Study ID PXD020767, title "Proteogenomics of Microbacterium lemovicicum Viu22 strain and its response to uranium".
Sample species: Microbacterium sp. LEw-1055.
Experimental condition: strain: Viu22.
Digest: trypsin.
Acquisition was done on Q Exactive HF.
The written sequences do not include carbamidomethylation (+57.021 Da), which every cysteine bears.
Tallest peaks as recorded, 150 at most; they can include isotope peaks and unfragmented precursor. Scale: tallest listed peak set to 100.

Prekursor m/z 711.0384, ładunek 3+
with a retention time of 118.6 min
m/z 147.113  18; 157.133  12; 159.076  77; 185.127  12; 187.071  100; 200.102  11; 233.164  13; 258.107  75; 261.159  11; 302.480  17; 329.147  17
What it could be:
1. DAAALAQFDEILRDELNVK: about even
Observed mass: 2130.093 Da
Fragment ions:
* 147.113 = y1 +K
* 187.071 = b2 +DA
* 258.107 = b3 +A
* 329.147 = b4 +A
* 159.076 = a2
* 157.133 = internal-AL-CO
* 185.127 = internal-AL
* 200.102 = internal-AQ